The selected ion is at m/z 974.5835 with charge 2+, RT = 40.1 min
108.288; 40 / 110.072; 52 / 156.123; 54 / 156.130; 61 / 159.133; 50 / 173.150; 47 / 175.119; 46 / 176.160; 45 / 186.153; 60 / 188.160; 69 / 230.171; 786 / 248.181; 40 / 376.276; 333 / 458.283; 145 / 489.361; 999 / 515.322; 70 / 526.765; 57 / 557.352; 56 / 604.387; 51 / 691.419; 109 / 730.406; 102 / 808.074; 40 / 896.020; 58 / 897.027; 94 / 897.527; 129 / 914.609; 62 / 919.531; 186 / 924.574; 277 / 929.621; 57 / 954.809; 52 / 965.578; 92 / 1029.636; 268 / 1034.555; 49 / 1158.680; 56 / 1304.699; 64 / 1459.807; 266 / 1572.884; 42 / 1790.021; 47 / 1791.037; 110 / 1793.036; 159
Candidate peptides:
1. (+229.16)-K(+100.02)VK(+229.16)DEVSDLK(+229.16) - highly likely, 90%
Mods: a TMT 6/10/11-plex tag on the N-terminus, succinylation on K1, a TMT 6/10/11-plex tag on K3 and a TMT 6/10/11-plex tag on K10
Elemental formula: C78[13C]12H153N16[15N]3O27
Monoisotopic mass: 1947.1497 Da
Error: +1.4 ppm
Intensity explained: 67%
Bond coverage: 9 of 9
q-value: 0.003
Protein match: Nebulin (Neb, A0A571BF58)
Residues: 6261-6270
Species: Mus musculus
Measured neutral mass: 1947.152 Da
Order taken from the database: none
What each peak is: 489.361 y2; 230.171 whole tag; 376.276 y1; 1029.636 b4; 1459.807 b8; 919.531 y6; 458.283 b1; 691.419 y4; 730.406 b8^2; 965.578 precursor-H2O^2; 914.609 b3; 1158.680 b5; 557.352 b2; 604.387 y3; 1034.555 y7; 1572.884 b9

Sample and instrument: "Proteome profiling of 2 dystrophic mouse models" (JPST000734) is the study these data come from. Taxonomy: Mus musculus. Conditions of this sample: strain: C57BL/6 background; material: tibialis anterior muscle; health: mixed: healthy and Duchenne muscular dystrophy models; time: 16 weeks of age; multiplexed genotypes: wild type, mdx, mdx52 (3 mice each); fraction: IEF fraction 40. Digest: trypsin. Acquired on Q Exactive with HCD.